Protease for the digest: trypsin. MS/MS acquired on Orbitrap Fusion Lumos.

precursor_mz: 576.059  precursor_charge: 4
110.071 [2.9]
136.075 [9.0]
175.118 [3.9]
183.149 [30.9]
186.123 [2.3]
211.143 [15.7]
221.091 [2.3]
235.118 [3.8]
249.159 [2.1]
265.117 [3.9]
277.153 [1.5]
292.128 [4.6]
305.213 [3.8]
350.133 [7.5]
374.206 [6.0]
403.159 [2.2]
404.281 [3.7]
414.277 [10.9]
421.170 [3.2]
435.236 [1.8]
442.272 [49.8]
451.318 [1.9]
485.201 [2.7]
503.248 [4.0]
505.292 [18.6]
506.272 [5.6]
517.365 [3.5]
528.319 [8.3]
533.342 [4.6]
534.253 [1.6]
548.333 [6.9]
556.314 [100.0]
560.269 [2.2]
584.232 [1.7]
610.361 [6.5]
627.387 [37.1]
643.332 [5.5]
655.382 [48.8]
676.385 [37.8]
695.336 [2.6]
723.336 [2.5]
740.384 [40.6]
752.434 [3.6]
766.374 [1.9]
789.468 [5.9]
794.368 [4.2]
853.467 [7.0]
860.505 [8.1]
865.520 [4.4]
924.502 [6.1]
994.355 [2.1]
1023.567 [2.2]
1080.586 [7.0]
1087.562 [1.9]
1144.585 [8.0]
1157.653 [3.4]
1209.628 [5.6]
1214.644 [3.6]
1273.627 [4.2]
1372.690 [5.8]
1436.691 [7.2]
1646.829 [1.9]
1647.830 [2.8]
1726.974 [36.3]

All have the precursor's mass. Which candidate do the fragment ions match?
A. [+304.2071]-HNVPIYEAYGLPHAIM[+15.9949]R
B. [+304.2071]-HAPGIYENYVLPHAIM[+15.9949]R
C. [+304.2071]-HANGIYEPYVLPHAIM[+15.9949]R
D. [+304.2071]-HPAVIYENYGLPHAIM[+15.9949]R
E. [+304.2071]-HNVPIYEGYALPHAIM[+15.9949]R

Answer E: [+304.2071]-HNVPIYEGYALPHAIM[+15.9949]R. The counts of b and y ions that match are 15 for A, 8 for B, 7 for C, 8 for D and 18 for E.

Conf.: 99%
Ion assignments:
110.071,imm. H
136.075,imm. Y
175.118,y(1)
183.149,PI-CO internal
211.143,PI internal
221.091,GY internal
235.118,PH internal
249.159,IY-CO internal
277.153,IY internal
292.128,GYA internal
305.213,tag ion
350.133,YEG internal
374.206,PIY internal
414.277,a(1)
421.170,EGYA internal
435.236,y(3)
442.272,b(1)
503.248,PIYE internal
506.272,y(4)
528.319,a(2)
556.314,b(2)
560.269,PIYEG internal
627.387,a(3)
643.332,y(5)
655.382,b(3)
676.385,y(6)-CH4SO
723.336,PIYEGY internal
740.384,y(6)
752.434,b(4)
789.468,y(7)-CH4SO
853.467,y(7)
860.505,y(8)-CH4SO
865.520,b(5)
924.502,y(8)
1023.567,y(9)-CH4SO
1080.586,y(10)-CH4SO
1087.562,y(9)
1144.585,y(10)
1209.628,y(11)-CH4SO
1214.644,b(8)
1273.627,y(11)
1372.690,y(12)-CH4SO
1436.691,y(12)
1646.829,y(14)
1647.830,y(14) isotope